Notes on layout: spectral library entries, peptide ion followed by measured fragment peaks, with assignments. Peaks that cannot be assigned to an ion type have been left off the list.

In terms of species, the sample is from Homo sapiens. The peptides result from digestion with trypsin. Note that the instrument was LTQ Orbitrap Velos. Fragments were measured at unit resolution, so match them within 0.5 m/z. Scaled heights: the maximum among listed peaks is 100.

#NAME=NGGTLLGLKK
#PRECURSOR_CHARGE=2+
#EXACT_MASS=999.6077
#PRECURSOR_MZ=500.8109
mass         int [%]      ion
======================================
491.7        100          p-H2O(2+)
445.3        29           y(4)
671.4        26           y(6)
443.7        25           y(9)(2+)
558.3        21           y(5)
709.3        20           b(8)-NH3
772.4        18           y(7)
726.3        18           b(8)
829.4        15           y(8)
854.4        14           b(9)
708.4        9            b(8)-H2O
275.2        9            y(2)
425.1        9            b(5)-H2O
672.3        9            y(6) M+1
539.1        9            b(6)-NH3
556.2        8            b(6)
855.4        8            b(9) M+1
446.3        7            y(4) M+1
229.0        7            b(3)
330.2        7            b(4)
830.6        6            y(8) M+1
388.3        6            y(3)
773.5        6            y(7) M+1
559.2        5            y(5) M+1
147.0        5            y(1)
Est. probability: 0.99